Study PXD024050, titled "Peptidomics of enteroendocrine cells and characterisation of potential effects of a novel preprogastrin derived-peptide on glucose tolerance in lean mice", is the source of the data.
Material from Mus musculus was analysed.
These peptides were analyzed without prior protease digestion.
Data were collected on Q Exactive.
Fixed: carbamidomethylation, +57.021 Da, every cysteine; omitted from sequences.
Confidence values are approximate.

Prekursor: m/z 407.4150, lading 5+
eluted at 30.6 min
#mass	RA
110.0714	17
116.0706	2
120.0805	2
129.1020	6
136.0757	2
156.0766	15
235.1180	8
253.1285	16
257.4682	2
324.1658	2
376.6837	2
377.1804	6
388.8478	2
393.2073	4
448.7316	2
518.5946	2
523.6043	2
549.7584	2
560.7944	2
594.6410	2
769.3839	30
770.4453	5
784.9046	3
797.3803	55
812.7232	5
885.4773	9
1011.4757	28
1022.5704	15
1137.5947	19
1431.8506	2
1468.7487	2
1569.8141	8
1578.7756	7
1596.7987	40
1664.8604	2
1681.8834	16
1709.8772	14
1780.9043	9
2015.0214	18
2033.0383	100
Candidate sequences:
1) DRMRTHVDSLRTQLAPH (prob. 99%)
PTMs: none
Molecular formula: C84H141N31O26S
Calculated monoisotopic mass: 2032.0385 Da
Precursor error: +0.1 ppm
Matched intensity: 82%
Protein: Apolipoprotein A-I (Apoa1, Q00623)
Position in protein: 173-189
Organism: Mus musculus
Peaks accounted for: p at 2033.0383; b6 at 797.3803; b13 at 1596.7987; a6 at 769.3839; b8 at 1011.4757; y10 at 1137.5947; imm. H at 110.0714; a14 at 1681.8834; y2 at 253.1285; y1 at 156.0766; y9 at 1022.5704; b14 at 1709.8772; b15 at 1780.9043; y2-H2O at 235.1180; b13-H2O at 1578.7756; y3 at 324.1658; b12 at 1468.7487; b7^2 at 448.7316; b9^2 at 549.7584; y10-NH3^2 at 560.7944